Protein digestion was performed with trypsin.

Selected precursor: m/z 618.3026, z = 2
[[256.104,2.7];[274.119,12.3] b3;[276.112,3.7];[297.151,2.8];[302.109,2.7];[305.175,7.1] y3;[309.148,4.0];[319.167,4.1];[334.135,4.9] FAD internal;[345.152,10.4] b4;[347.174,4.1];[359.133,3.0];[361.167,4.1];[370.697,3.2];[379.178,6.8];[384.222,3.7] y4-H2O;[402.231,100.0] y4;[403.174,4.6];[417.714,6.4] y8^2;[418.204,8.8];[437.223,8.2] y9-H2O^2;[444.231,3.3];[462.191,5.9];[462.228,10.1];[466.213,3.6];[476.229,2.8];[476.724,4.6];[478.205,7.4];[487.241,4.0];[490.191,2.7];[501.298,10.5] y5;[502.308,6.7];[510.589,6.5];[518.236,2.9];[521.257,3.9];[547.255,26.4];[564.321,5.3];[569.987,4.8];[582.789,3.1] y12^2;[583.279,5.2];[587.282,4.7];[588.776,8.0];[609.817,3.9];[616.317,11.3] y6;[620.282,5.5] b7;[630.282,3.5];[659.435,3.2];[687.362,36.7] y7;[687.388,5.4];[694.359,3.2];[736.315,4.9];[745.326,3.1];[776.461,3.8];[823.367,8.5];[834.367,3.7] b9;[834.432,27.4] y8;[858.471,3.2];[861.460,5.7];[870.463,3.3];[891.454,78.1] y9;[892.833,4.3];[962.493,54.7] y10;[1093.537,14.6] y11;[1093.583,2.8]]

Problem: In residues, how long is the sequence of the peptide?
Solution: Residue count: 13.

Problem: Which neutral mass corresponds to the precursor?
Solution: Neutral mass: 1234.591 Da; formula: (m/z − 1.00728) × 2.

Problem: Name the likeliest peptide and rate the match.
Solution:
1. AAMAGFADVPGTK (prob. 0.99)

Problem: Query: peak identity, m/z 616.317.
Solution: That's y6 at m/z 616.317, in other words the last 6 residues (DVPGTK), charge 1+.

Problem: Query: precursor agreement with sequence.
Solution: From the calculated m/z, 618.3081, an error of -8.9 ppm follows.